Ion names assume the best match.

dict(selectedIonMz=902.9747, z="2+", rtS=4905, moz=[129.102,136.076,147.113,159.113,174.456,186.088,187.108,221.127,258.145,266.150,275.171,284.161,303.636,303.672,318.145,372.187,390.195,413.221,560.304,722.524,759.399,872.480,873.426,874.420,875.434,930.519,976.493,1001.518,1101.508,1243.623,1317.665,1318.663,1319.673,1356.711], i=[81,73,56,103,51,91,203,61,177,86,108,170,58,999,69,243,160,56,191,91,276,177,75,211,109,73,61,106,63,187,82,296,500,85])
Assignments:
147.113: y1
275.171: y2
390.195: y3
560.304: y5
759.399: y7
872.480: y8
1001.518: y9
1243.623: y11
1356.711: y12
129.102: y1-H2O
258.145: y2-NH3
372.187: y3-H2O
284.161: b3-H2O
Putative peptide: LSTFLNQEIAQGIDQK, probability 0.99
Mods: none; Precursor mass error: -1.0 ppm; Backbone bonds with an ion: 9 of 15; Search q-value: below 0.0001; From protein: TetR/AcrR family transcriptional regulator (IGS65_001550, A0AAX1K349); Location: 62-77; Organism: Streptococcus mutans; Residues whose order the peaks leave open: L1-F4, N6-Q7, A10-Q11, G12-I13

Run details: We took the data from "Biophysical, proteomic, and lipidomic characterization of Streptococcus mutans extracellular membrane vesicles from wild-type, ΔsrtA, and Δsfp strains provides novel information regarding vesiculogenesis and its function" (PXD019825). This one is from Streptococcus mutans serotype C. Sample conditions: material: cytoplasmic membrane; medium: Terleckyj defined medium; genotype: wild type. Digested with trypsin. The instrument in this experiment was Q Exactive HF.